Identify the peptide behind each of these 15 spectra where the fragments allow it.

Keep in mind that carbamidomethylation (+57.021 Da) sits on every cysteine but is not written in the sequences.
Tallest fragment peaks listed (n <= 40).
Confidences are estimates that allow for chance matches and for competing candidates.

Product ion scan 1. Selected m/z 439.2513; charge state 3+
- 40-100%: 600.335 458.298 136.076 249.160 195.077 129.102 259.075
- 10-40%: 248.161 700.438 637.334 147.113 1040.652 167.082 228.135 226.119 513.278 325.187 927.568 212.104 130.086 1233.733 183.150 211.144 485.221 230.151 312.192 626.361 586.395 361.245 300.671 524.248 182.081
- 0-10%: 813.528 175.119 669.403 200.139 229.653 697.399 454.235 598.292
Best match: QM(+15.99)LNLNKPLTK [99%]
Peak assignments:
mz,ion
147.11,y1
248.16,y2
361.25,y3
458.30,y4
229.65,y4²⁺
586.40,y5
700.44,y6
813.53,y7
927.57,y8
1040.65,y9
129.10,y1-H2O
130.09,y1-NH3
230.15,y2-H2O
212.10,b2-CH4SO
259.08,b2-NH3
325.19,b3-CH4SO
485.22,b4-H2O
312.19,internal PLT

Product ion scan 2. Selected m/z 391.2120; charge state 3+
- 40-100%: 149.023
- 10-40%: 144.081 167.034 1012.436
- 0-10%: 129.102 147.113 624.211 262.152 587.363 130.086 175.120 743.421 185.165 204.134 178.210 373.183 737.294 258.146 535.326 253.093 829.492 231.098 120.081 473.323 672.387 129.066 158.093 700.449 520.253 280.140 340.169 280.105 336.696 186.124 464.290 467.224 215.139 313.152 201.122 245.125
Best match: AGNSVAHAFLGK [99%]
Peak assignments:
mz,ion
147.11,y1
204.13,y2
464.29,y4
535.33,y5
672.39,y6
336.70,y6²⁺
743.42,y7
129.07,b2
129.10,y1-H2O
130.09,y1-NH3
186.12,y2-H2O
120.08,imm(F)

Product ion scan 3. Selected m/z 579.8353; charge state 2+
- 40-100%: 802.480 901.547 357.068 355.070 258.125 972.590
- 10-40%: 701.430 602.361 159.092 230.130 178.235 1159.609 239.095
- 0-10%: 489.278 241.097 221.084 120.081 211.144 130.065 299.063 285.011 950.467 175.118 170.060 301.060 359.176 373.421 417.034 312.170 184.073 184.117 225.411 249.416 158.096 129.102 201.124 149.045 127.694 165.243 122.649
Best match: WAVTVLNLSR [99%]
Peak assignments:
mz,ion
175.12,y1
489.28,y4
602.36,y5
701.43,y6
802.48,y7
901.55,y8
972.59,y9
258.13,b2
230.13,a2
201.12,internal VT
159.09,imm(W)

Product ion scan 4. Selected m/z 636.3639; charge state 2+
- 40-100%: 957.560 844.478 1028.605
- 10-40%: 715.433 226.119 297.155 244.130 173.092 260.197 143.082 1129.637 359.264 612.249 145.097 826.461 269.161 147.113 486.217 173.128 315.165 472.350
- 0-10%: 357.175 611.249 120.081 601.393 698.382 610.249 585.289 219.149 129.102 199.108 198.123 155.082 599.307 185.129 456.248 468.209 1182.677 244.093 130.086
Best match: AATALENELVLK [99%]
Peak assignments:
mz,ion
147.11,y1
260.20,y2
359.26,y3
472.35,y4
601.39,y5
715.43,y6
844.48,y7
957.56,y8
1028.61,y9
1129.64,y10
143.08,b2
244.13,b3
315.17,b4
129.10,y1-H2O
130.09,y1-NH3
826.46,y7-H2O
1182.68,y11-H2O
226.12,b3-H2O
297.16,b4-H2O
145.10,internal AT-CO
155.08,internal AT-H2O
173.09,internal AT
185.13,internal AL
244.09,internal EN
357.18,internal LEN
456.25,internal NELV
486.22,internal LENE

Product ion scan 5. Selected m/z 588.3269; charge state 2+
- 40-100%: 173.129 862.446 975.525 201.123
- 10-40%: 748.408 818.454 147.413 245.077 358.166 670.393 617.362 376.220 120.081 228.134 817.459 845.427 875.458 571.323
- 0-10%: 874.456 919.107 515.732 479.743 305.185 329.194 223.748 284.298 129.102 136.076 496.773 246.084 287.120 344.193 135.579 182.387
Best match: SIINMIQASAK [50%]; or SIINMLQASAK [50%]
Mass alone cannot separate the I and L versions.
Peak assignments for the leading candidate:
mz,ion
305.19,y3
376.22,y4
617.36,y6
748.41,y7
862.45,y8
975.53,y9
201.12,b2
129.10,y1-H2O
845.43,y8-NH3
173.13,a2
228.13,internal IN

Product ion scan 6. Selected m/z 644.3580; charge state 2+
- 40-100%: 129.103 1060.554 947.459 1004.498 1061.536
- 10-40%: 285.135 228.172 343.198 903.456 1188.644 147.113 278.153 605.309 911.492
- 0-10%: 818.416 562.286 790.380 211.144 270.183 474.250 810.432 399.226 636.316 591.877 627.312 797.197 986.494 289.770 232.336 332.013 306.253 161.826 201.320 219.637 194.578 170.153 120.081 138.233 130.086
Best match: VKLENVNNVMK [99%]
Peak assignments:
mz,ion
147.11,y1
278.15,y2
605.31,y5
818.42,y7
947.46,y8
1060.55,y9
1188.64,y10
228.17,b2
399.23,b7²⁺
911.49,b8
129.10,y1-H2O
130.09,y1-NH3
211.14,b2-NH3

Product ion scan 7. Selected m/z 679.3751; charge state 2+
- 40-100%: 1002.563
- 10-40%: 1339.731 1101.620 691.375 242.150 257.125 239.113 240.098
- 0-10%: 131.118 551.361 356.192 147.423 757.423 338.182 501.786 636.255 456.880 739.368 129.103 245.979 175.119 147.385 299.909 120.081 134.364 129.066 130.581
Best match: QQVPTISTSQLR [90%]
Peak assignments:
mz,ion
175.12,y1
691.38,y6
1002.56,y9
501.79,y9²⁺
1101.62,y10
257.13,b2
356.19,b3
239.11,b2-H2O
240.10,b2-NH3
338.18,b3-H2O
242.15,internal QL

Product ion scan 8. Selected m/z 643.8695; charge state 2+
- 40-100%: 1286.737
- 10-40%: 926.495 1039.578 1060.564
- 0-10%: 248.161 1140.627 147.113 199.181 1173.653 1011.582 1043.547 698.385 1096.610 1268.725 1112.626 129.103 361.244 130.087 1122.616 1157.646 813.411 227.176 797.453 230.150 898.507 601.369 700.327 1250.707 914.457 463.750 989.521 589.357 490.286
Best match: IIAERDVELTK [99%]
Peak assignments:
mz,ion
147.11,y1
248.16,y2
361.24,y3
490.29,y4
589.36,y5
989.52,y8
1060.56,y9
1173.65,y10
227.18,b2
698.39,b6
797.45,b7
926.50,b8
463.75,b8²⁺
1039.58,b9
1140.63,b10
129.10,y1-H2O
130.09,y1-NH3
230.15,y2-H2O
1043.55,y9-NH3
1122.62,b10-H2O
199.18,a2
898.51,a8
1011.58,a9
1112.63,a10
1286.74,p

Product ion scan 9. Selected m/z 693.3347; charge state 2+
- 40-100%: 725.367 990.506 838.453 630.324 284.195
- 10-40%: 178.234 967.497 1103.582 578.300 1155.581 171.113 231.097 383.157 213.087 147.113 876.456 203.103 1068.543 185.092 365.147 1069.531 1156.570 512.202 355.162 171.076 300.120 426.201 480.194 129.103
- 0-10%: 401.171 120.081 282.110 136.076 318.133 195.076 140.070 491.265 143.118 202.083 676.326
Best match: ETSTELFSNMVK [99%]
Peak assignments:
mz,ion
147.11,y1
491.27,y4
578.30,y5
725.37,y6
838.45,y7
967.50,y8
1068.54,y9
1155.58,y10
231.10,b2
318.13,b3
129.10,y1-H2O
213.09,b2-H2O
300.12,b3-H2O
401.17,b4-H2O
203.10,a2
202.08,internal SN
480.19,internal FSNM
120.08,imm(F)

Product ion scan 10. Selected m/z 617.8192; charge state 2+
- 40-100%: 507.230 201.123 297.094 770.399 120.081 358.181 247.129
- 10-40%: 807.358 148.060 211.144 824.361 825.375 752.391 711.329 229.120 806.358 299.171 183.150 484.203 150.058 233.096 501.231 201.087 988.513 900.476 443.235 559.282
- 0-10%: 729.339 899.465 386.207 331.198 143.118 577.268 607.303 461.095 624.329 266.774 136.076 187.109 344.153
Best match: QAVLETAGFAVE [90%]
Peak assignments:
mz,ion
148.06,y1
247.13,y2
299.17,b3
770.40,b8
988.51,b10
229.12,y2-H2O
624.33,b6-H2O
752.39,b8-H2O
899.47,b9-H2O
120.08,imm(F)
900.48,b9-H2O iso1

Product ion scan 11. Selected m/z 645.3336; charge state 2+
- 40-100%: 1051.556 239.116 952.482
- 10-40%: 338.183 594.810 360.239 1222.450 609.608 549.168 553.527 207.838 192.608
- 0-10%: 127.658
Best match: THVSYLNDGKR [90%]
Peak assignments:
mz,ion
360.24,y3
952.48,y8
1051.56,y9
594.81,y10²⁺
239.12,b2
338.18,b3

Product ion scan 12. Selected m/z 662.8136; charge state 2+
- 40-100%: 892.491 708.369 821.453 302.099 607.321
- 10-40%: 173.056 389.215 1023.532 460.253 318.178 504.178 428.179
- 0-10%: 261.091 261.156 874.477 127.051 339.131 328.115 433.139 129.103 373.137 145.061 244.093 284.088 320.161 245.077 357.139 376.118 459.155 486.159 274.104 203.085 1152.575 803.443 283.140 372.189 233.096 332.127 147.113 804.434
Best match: GDEMALTFAAGNK [99%]
Peak assignments:
mz,ion
147.11,y1
261.16,y2
318.18,y3
389.22,y4
460.25,y5
607.32,y6
708.37,y7
821.45,y8
892.49,y9
1023.53,y10
1152.58,y11
173.06,b2
302.10,b3
433.14,b4
504.18,b5
129.10,y1-H2O
372.19,y4-NH3
803.44,y8-H2O
804.43,y8-NH3
874.48,y9-H2O
284.09,b3-H2O
145.06,a2
274.10,a3
203.09,internal MA
233.10,internal EM-CO
245.08,internal DE
261.09,internal EM
320.16,internal TFA
332.13,internal EMA
376.12,internal DEM

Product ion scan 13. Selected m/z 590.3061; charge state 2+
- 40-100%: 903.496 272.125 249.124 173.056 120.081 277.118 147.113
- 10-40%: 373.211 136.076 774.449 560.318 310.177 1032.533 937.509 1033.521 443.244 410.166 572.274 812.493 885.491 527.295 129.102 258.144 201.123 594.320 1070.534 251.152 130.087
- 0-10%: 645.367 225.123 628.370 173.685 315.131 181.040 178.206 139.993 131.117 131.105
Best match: FEETLHLYK [99%]
Peak assignments:
mz,ion
147.11,y1
310.18,y2
560.32,y4
774.45,y6
903.50,y7
1032.53,y8
277.12,b2
129.10,y1-H2O
130.09,y1-NH3
443.24,y7-H2O²⁺
249.12,a2
251.15,internal LH
527.30,internal LHLY
120.08,imm(F)
136.08,imm(Y)

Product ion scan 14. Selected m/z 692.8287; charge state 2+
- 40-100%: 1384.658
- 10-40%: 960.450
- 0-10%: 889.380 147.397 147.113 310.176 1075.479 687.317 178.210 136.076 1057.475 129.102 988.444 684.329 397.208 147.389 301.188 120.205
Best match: RFNGPDDSVSYK [90%]
Peak assignments:
mz,ion
147.11,y1
310.18,y2
397.21,y3
687.32,b6
889.38,b8
988.44,b9
1075.48,b10
129.10,y1-H2O
1057.48,b10-H2O
960.45,a9
136.08,imm(Y)

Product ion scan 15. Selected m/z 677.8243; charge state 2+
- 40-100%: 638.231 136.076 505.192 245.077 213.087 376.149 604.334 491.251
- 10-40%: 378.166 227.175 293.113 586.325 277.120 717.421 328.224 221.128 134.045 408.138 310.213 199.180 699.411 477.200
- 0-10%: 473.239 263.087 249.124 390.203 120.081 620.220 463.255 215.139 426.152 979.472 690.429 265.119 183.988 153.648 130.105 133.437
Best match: LLTFEIPDYED [99%]
Peak assignments:
mz,ion
134.05,y1
263.09,y2
426.15,y3
638.23,y5
227.18,b2
328.22,b3
604.33,b5
717.42,b6
245.08,y2-H2O
408.14,y3-H2O
620.22,y5-H2O
310.21,b3-H2O
586.33,b5-H2O
699.41,b6-H2O
199.18,a2
213.09,internal PD
215.14,internal LT
221.13,internal TF-CO
249.12,internal TF
265.12,internal YE-CO
277.12,internal FE
293.11,internal YE
376.15,internal PDY
378.17,internal TFE
390.20,internal FEI
491.25,internal LTFE
505.19,internal PDYE
120.08,imm(F)
136.08,imm(Y)

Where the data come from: Species in the dataset: Spodoptera frugiperda and Trichoplusia ni. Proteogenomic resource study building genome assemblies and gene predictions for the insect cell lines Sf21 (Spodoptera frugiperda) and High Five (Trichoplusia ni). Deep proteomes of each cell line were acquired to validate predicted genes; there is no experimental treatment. The digestion used trypsin. The peak lists were processed by MaxQuant, which moves fragments of known charge to their 1+ m/z.